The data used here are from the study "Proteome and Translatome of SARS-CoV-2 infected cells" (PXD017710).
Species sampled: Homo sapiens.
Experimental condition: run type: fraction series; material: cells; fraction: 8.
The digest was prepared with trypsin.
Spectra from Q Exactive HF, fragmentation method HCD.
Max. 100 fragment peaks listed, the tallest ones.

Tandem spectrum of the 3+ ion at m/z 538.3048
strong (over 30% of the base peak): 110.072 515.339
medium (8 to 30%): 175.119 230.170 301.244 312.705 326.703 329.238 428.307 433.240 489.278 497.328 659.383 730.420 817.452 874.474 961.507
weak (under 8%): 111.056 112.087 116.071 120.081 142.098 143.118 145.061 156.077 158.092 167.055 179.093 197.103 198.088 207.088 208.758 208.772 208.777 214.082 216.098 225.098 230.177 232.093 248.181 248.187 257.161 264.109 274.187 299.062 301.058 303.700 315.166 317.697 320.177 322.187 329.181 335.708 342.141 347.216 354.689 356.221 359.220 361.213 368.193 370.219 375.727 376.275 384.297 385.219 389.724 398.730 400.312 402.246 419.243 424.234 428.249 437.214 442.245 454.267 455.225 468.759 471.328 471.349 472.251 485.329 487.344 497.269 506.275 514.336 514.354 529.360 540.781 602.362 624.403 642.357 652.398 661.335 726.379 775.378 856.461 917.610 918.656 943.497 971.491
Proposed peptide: (tmt)-VVSHSGSAGLSQVR
Confidence: 99%
Other contenders: none found
Modifications: a TMT 6/10/11-plex tag on the N-terminus; Formula: C65[13C]4H118N21[15N]O22; Mass error: +1.9 ppm; Backbone bonds with an ion: 13 of 13; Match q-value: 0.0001; Observed mass: 1611.893 Da; Order taken from the database: none
What each peak is:
| m/z | ion |
|---|---|
| 175.119 | y1 |
| 274.187 | y2 |
| 402.246 | y3 |
| 489.278 | y4 |
| 602.362 | y5 |
| 659.383 | y6 |
| 730.420 | y7 |
| 817.452 | y8 |
| 874.474 | y9 |
| 961.507 | y10 |
| 329.238 | b1 |
| 428.307 | b2 |
| 515.339 | b3 |
| 652.398 | b4 |
| 326.703 | b4^2+ |
| 370.219 | b5^2+ |
| 398.730 | b6^2+ |
| 442.245 | b7^2+ |
| 506.275 | b9^2+ |
| 158.092 | y1-NH3 |
| 257.161 | y2-NH3 |
| 385.219 | y3-NH3 |
| 472.251 | y4-NH3 |
| 642.357 | y6-NH3 |
| 856.461 | y9-H2O |
| 943.497 | y10-H2O |
| 540.781 | y11-H2O^2+ |
| 497.328 | b3-H2O |
| 317.697 | b4-H2O^2+ |
| 361.213 | b5-H2O^2+ |
| 389.724 | b6-H2O^2+ |
| 433.240 | b7-H2O^2+ |
| 468.759 | b8-H2O^2+ |
| 497.269 | b9-H2O^2+ |
| 301.244 | a1 |
| 400.312 | a2 |
| 487.344 | a3 |
| 624.403 | a4 |
| 145.061 | SG internal |
| 197.103 | SH-CO internal |
| 198.088 | SQ-H2O internal |
| 207.088 | SH-H2O internal |
| 214.082 | SGS-H2O internal |
| 216.098 | SQ internal |
| 225.098 | SH internal |
| 232.093 | SGS internal |
| 315.166 | SQV internal |
| 329.181 | LSQ internal |
| 428.249 | LSQV internal |
| 110.072 | Imm-H |
| 112.087 | Imm-R-NH3 |
| 230.170 | cleaved tag |